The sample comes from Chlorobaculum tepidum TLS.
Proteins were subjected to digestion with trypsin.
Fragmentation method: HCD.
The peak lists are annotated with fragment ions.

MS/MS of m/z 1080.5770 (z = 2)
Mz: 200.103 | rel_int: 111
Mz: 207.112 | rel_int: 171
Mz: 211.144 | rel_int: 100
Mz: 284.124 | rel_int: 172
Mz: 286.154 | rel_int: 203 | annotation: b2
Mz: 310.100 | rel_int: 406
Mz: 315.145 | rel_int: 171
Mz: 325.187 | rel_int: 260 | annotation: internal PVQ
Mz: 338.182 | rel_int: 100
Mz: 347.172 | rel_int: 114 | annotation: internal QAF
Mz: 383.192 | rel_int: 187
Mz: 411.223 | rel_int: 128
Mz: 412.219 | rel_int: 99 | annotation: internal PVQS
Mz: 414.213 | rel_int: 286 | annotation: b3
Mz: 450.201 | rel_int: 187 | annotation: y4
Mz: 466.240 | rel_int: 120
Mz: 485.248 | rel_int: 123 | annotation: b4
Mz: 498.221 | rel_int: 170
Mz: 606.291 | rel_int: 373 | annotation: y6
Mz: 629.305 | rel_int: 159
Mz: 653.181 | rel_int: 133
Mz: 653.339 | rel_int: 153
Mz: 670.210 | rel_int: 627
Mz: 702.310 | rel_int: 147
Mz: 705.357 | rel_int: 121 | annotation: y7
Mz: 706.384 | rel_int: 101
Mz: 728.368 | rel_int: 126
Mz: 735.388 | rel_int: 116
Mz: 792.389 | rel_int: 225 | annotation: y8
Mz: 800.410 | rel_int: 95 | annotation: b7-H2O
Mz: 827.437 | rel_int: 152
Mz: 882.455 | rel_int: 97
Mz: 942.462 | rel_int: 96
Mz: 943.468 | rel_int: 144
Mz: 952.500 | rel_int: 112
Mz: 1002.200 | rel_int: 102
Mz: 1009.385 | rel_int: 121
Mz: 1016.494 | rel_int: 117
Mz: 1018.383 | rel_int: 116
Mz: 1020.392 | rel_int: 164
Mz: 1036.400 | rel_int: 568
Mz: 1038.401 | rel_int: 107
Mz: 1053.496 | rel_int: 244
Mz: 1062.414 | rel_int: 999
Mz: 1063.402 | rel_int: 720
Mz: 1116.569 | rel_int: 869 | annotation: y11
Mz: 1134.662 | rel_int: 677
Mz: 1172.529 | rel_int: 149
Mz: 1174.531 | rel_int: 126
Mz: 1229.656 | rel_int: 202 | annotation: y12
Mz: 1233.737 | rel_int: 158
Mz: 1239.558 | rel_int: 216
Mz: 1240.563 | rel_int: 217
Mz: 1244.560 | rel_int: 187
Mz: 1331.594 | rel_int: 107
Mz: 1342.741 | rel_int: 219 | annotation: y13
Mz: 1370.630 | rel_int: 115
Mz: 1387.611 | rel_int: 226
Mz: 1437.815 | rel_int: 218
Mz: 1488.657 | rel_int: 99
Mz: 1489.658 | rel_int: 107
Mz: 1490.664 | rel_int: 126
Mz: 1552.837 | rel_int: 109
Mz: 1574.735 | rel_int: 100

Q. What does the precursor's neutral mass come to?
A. Take the m/z, subtract 1.00728, multiply what remains by 2, and you get 2159.139 Da.

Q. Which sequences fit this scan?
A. VWQAFSVLLPVQSVGVMGDK
Certainty: 99%
Likely also present: LRDVSYFGDADQFSFTGSADDDVVYQYR, 3+, precursor 1079.48. Ions: y2 338.182, y3 466.240, y4 629.305, y5 728.368, y6 827.437, y7 942.462, b9 1053.496, b11 1239.558, y12 1387.611, y13 1488.657